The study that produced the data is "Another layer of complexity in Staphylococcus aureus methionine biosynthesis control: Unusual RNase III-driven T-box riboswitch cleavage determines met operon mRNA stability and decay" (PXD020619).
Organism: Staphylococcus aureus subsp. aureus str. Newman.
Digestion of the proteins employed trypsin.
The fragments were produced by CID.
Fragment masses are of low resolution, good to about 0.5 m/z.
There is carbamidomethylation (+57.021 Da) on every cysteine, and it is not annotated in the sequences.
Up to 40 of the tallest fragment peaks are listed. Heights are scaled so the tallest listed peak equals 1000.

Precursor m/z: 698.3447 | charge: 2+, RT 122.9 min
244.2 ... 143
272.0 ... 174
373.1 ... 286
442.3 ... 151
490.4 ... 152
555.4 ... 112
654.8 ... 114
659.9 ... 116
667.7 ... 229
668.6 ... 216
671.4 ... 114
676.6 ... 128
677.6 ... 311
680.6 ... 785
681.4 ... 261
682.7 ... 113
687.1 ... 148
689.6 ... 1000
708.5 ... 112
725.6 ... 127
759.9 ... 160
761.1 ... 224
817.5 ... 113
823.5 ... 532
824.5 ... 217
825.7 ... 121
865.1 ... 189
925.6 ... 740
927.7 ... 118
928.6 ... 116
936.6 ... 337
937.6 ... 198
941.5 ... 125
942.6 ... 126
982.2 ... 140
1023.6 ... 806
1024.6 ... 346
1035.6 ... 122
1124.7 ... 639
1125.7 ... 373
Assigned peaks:
ion	m/z
y4	490.4
y6 +FA	708.5
y7 +D	823.5
y8 +L	936.6
y9 +S	1023.6
y10 +T	1124.7
b3 +[Delta:H(2)C(2)]-NMT	373.1
b9	1035.6
b4-H2O	442.3
b5-H2O	555.4
b6-NH3	671.4
b7-H2O	817.5
a2	244.2
precursor-H2O++	689.6
y7 iso1	824.5
y8 iso1	937.6
y9 iso1	1024.6
y10 iso1	1125.7
Assignment: [Delta:H(2)C(2)]-NMTSLDFAEITK
Conf.: fair
Next best: -
Precursor neutral mass: 1394.675 Da